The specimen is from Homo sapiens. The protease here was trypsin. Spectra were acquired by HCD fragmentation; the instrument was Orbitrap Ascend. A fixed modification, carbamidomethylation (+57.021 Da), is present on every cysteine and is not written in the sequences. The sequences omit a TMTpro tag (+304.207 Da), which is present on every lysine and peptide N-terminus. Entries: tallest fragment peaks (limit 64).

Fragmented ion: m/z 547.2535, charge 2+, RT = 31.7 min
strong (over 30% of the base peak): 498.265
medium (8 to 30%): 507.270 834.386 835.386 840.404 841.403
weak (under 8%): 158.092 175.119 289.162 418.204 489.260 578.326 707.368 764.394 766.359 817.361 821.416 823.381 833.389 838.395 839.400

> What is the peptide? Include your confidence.
GFS(ph)EGGR, confident

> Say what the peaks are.
* 498.265 = precursor-H3PO4++
* 289.162 = y3
* 707.368 = b4-H3PO4
* 158.092 = y1-NH3
* 175.119 = y1
* 418.204 = y4
* 578.326 = b3-H3PO4
* 821.416 = b6-H3PO4
* 764.394 = b5-H3PO4

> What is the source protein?
Sarcoplasmic/endoplasmic reticulum calcium ATPase regulator ARLN (ARLN, Q8WVX3), residues 19 to 25.

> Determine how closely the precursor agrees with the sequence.
The theoretical m/z is 547.2536, which gives an error of -0.1 ppm.

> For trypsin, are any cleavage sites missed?
None present.

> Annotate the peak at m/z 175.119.
The ion y1 gives the peak at m/z 175.119; it corresponds to the last residue (R), charge 1+.